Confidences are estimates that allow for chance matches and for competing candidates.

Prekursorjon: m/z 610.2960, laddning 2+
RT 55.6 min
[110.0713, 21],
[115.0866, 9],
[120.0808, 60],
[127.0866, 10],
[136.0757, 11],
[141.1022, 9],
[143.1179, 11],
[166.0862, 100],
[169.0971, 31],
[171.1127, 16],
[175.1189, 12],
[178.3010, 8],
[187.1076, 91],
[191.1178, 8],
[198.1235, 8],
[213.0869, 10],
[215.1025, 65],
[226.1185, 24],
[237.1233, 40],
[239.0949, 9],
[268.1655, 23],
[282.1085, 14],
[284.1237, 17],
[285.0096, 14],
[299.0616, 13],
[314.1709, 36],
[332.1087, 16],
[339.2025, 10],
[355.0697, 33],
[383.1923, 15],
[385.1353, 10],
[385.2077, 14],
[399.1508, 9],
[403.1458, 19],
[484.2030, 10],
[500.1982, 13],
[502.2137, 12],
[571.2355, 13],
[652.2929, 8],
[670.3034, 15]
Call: DVVATDDPAVAF
Certainty: leaning, 75%
Other contenders: -
Precursor neutral mass: 1218.577 Da
Ions assigned:
120.0808	Imm-F
141.1022	int. PA-CO
143.1179	int. VA-CO
166.0862	y1
169.0971	int. PA
171.1127	int. VA
187.1076	a2
213.0869	int. DP
215.1025	b2
237.1233	y2
268.1655	int. PAV
284.1237	int. DPA
314.1709	b3
332.1087	int. TDD
339.2025	int. PAVA
383.1923	int. DPAV
385.2077	b4
399.1508	int. DDPA
403.1458	int. ATDD

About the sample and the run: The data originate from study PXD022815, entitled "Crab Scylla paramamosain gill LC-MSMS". Source species: Scylla paramamosain. Protein cleavage by trypsin. Note that the data were acquired on Orbitrap Fusion Lumos with HCD fragmentation.